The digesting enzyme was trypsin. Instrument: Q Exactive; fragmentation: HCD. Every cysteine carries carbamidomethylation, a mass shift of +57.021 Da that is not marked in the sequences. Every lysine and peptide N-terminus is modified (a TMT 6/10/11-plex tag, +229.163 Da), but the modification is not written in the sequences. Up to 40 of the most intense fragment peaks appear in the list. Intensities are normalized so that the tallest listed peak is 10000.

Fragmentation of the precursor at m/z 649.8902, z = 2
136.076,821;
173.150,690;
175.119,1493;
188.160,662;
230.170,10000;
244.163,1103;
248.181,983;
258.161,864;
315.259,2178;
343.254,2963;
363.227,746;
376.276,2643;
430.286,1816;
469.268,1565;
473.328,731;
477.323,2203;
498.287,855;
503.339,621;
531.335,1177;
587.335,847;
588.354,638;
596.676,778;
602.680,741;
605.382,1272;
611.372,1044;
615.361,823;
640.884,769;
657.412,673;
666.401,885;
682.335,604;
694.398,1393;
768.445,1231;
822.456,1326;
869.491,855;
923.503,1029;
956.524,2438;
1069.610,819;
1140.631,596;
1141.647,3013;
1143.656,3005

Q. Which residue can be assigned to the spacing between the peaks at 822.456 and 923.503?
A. The interval measures 101.047 and matches threonine (T), residue mass 101.048.

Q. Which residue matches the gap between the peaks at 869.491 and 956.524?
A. A residue mass of 87.032, that of serine (S), matches the observed gap of 87.033.

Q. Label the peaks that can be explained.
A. y1 +K at 376.276, y2 +T at 477.323, y3 +Q at 605.382, y4 +Y at 768.445, y5 +T at 869.491, y6 +S at 956.524, b1 +L at 343.254, b2 +S at 430.286, b3 +T at 531.335, b4 +Y at 694.398, b5 +Q at 822.456, b6 +T at 923.503, y3-NH3 at 588.354, a1 at 315.259, a3 at 503.339, a4 at 666.401, parent-H2O++ at 640.884, immonium Y at 136.076, tag ion at 230.170

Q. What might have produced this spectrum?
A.
#1 LSTYQTK, almost certain, 99%

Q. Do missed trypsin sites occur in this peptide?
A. No missed sites.